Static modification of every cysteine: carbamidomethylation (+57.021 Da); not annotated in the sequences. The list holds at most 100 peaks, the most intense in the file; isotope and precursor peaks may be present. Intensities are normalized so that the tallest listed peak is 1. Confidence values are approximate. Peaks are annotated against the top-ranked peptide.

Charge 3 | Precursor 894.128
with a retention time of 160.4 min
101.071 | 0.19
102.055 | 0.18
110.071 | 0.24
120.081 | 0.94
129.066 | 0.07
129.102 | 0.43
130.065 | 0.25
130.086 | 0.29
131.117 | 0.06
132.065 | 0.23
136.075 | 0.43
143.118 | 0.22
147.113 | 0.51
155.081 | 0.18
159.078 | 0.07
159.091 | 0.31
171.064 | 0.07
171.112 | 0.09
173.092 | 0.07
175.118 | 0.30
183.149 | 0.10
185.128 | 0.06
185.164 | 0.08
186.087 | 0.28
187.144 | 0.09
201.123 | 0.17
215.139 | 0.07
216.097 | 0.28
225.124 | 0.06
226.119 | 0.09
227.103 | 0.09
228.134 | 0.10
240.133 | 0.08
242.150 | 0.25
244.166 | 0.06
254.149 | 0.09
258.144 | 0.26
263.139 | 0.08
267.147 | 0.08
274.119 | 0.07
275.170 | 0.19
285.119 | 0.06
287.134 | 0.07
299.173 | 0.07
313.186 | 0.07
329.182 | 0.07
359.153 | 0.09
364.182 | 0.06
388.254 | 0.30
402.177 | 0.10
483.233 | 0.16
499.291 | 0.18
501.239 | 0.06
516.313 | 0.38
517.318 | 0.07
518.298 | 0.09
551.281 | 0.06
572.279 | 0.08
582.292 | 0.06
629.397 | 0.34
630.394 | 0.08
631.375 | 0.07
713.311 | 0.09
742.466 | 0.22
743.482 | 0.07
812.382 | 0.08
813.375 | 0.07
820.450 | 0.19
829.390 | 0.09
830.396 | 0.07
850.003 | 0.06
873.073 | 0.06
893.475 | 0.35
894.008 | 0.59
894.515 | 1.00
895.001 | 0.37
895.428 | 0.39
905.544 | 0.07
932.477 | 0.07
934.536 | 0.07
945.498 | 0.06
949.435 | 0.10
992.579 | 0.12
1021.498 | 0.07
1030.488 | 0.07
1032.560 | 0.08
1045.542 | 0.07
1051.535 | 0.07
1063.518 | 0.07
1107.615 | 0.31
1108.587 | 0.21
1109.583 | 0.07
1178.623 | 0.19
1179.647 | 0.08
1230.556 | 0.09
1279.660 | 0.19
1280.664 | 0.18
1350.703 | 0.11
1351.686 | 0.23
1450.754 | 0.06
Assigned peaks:
m/z 147.113: y1 +K
m/z 275.170: y2 +Q
m/z 388.254: y3 +L
m/z 516.313: y4 +Q
m/z 629.397: y5 +L
m/z 905.544: y7 +YL
m/z 992.579: y8 +S
m/z 1107.615: y9 +D
m/z 186.087: b2 +AN
m/z 287.134: b3 +T
m/z 129.102: y1-H2O
m/z 130.086: y1-NH3
m/z 258.144: y2-NH3
m/z 499.291: y4-NH3
m/z 713.311: b7-NH3
m/z 812.382: b8-NH3
m/z 228.134: internal GAV
m/z 242.150: internal AVA
m/z 299.173: internal GAVA
m/z 359.153: internal ATAD
m/z 402.177: internal SWGA
m/z 518.298: internal YLLQ
m/z 101.071: Imm-Q
m/z 102.055: Imm-E
m/z 136.075: Imm-Y
m/z 159.091: Imm-W
m/z 517.318: y4 iso1
First choice: ANTNSLEVSWGAVATADSYLLQLQK with an M+1 precursor (prob. 90%)
Formula: C118H187N31O40
Calculated mass: 2678.3552 Da
Intensity explained: 35%
Bonds covered: 10 of 24
Source protein: Host cell factor 1 (HCFC1, P51610)
Residues: 375-399
Protein's organism: Homo sapiens
Precursor neutral mass: 2679.362 Da (M+1 peak)
Order not shown by the fragments: A1-N2, N4-A16, Y19-L20

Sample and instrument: The sample under study is from Homo sapiens. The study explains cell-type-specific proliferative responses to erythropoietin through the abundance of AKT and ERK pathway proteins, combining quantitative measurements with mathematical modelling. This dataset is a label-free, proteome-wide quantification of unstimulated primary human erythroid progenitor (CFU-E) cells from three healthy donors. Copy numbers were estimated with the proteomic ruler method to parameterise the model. Recorded for this sample: strain: primary erythroid progenitor (CFU-E) cells; material: whole cell lysate; clinical group: healthy donor; treatment: unstimulated, growth factor deprived; method: label-free LC-MS/MS, Q Exactive. Digest: trypsin. Fragmentation | HCD.